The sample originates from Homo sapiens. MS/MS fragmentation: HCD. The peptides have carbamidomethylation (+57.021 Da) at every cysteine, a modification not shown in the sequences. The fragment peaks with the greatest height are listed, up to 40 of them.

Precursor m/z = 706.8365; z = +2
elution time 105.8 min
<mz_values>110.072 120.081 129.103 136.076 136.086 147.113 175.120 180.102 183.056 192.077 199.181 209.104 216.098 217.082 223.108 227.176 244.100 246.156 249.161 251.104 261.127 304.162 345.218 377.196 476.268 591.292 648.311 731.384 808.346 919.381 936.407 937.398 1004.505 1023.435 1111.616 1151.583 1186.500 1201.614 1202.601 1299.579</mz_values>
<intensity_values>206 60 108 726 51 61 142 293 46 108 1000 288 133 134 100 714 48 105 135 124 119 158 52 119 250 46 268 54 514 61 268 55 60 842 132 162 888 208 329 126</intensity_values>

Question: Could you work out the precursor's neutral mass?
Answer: It comes to 1411.658 Da, via (m/z − 1.00728) × 2.

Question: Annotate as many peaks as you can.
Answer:
* 136.08 = immonium Y
* 199.18 = a2
* 216.10 = internal-SQ
* 223.11 = internal-YS-CO
* 227.18 = b2
* 246.16 = y2
* 251.10 = internal-YS
* 377.20 = y3
* 476.27 = y4
* 591.29 = y5
* 648.31 = y6
* 808.35 = y7
* 936.41 = y8
* 937.40 = b8
* 1023.44 = y9
* 1186.50 = y10
* 1299.58 = y11

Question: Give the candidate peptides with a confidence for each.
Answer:
1) ILYSQCGDVMRA [0.99]

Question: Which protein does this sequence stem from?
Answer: Myosin light chain 6B (MYL6B, P14649), residues 84 to 95 (shared; other genes: 1).